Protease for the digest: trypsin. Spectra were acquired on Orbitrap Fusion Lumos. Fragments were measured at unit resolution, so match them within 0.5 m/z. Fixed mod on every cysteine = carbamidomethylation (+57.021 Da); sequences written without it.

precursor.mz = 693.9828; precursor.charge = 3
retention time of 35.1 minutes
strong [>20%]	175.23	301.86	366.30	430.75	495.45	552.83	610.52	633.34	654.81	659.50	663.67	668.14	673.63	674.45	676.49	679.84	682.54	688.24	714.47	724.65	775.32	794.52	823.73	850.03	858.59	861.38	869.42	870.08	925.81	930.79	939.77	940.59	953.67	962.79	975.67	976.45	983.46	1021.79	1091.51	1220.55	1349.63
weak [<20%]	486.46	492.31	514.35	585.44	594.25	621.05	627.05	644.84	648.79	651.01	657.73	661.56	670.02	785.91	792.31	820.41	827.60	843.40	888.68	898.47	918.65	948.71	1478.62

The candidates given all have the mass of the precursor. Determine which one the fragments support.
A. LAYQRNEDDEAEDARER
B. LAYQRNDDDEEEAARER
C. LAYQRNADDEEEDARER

Option B. Matched ions (b and y): 11 for A, 20 for B and 8 for C.

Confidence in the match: confident
Annotation:
175.23 → y1
301.86 → y5²⁺
366.30 → y6²⁺
430.75 → y7²⁺
486.46 → y8-H2O²⁺
495.45 → y8²⁺
514.35 → y4-NH3
552.83 → y9²⁺
610.52 → y10²⁺
668.14 → y11²⁺
688.24 → prec-H2O³⁺
724.65 → y12²⁺
775.32 → b13²⁺
843.40 → b7-H2O or y7-NH3
861.38 → b7
948.71 → y15²⁺
953.67 → b16²⁺
976.45 → b8
1091.51 → b9
1220.55 → b10
1349.63 → b11
1478.62 → b12